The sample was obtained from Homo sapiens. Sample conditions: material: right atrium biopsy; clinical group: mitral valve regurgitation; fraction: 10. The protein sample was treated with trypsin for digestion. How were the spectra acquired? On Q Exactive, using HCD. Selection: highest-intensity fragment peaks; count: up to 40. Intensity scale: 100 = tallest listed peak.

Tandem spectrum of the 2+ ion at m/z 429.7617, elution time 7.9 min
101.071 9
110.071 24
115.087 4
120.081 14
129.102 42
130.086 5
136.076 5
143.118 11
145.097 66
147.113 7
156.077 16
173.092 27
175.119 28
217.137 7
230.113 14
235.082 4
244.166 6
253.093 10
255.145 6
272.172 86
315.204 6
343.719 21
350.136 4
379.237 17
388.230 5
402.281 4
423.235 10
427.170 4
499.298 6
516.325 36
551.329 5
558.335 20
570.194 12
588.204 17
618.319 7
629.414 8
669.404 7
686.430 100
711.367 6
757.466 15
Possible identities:
- TAGINVRK (0.99)
Mods: none | Theoretical neutral mass: 857.5083 Da | Error: +0.6 ppm | Bonds covered: 6 of 7 | Protein's organism: Homo sapiens | Observed mass: 857.509 Da
Identified fragments:
147.113: y1
402.281: y3
516.325: y4
629.414: y5
315.204: y5++
686.430: y6
343.719: y6++
757.466: y7
379.237: y7++
173.092: b2
230.113: b3
129.102: y1-H2O
130.086: y1-NH3
499.298: y4-NH3
669.404: y6-NH3
145.097: a2